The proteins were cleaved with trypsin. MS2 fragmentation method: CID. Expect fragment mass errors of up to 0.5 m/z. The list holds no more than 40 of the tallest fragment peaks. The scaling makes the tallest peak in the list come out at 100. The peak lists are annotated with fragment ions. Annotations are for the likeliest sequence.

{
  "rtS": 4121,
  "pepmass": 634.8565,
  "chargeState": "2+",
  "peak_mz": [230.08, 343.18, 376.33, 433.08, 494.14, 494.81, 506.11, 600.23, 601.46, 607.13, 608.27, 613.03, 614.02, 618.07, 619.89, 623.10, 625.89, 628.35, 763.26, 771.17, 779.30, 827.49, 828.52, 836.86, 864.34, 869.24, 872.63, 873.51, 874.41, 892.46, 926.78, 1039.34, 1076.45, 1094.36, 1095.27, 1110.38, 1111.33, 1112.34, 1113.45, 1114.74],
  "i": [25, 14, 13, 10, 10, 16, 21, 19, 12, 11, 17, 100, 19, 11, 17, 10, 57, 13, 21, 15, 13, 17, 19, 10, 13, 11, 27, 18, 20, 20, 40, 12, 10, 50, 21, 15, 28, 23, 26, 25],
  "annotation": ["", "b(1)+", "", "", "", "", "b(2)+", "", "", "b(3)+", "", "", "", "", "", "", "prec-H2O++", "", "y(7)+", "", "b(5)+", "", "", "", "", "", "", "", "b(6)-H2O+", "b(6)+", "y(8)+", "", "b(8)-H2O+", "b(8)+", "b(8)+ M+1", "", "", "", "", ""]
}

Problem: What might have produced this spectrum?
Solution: [+229.1629]-IYTTALSDR [confident]

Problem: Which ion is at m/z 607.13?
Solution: m/z 607.13 = b(3)+; the first 3 residues (IYT), charge 1+.

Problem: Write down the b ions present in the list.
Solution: b1, b2, b3, b5, b6 and b8.

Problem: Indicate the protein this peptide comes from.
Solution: E3 ubiquitin-protein ligase MYCBP2 (Mycbp2, Q7TPH6, Mus musculus), residues 80 to 88.